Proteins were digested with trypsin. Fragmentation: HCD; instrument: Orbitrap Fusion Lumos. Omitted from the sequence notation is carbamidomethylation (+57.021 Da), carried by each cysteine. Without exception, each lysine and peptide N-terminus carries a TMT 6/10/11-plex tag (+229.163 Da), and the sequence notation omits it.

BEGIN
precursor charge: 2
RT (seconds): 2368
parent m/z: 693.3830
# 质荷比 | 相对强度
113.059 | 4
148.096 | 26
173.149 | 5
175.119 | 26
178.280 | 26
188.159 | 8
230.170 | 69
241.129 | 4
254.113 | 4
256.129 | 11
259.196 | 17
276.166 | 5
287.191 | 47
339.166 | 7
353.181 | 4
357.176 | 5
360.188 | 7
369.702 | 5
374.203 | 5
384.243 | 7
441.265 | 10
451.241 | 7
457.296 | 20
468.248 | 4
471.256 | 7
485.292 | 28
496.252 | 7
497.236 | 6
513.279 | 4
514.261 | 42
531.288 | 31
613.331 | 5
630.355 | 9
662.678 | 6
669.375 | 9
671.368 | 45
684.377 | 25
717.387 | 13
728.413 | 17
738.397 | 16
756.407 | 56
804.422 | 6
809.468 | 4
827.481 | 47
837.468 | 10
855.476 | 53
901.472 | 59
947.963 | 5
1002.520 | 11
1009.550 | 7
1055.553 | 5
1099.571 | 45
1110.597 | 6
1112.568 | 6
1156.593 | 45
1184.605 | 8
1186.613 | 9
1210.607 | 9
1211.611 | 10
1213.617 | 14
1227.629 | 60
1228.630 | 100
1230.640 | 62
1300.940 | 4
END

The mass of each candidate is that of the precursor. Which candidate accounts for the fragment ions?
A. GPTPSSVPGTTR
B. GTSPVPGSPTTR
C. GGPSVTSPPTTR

A, that is, GPTPSSVPGTTR.

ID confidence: very strong, 99%
Peak annotations: 175.12 y1, 276.17 y2, 531.29 y5, 630.36 y6, 717.39 y7, 804.42 y8, 901.47 y9, 451.24 y9²⁺, 1002.52 y10, 1099.57 y11, 287.19 b1, 384.24 b2, 485.29 b3, 669.38 b5, 756.41 b6, 855.48 b7, 1009.55 b9, 1110.60 b10, 360.19 y3-NH3, 513.28 y5-H2O, 514.26 y5-NH3, 613.33 y6-NH3, 738.40 b6-H2O, 837.47 b7-H2O, 259.20 a1, 457.30 a3, 728.41 a6, 827.48 a7, 684.38 parent-H2O²⁺, 256.13 internal-PGT, 357.18 internal-PGTT, 468.25 internal-PSSVP, 230.17 intact tag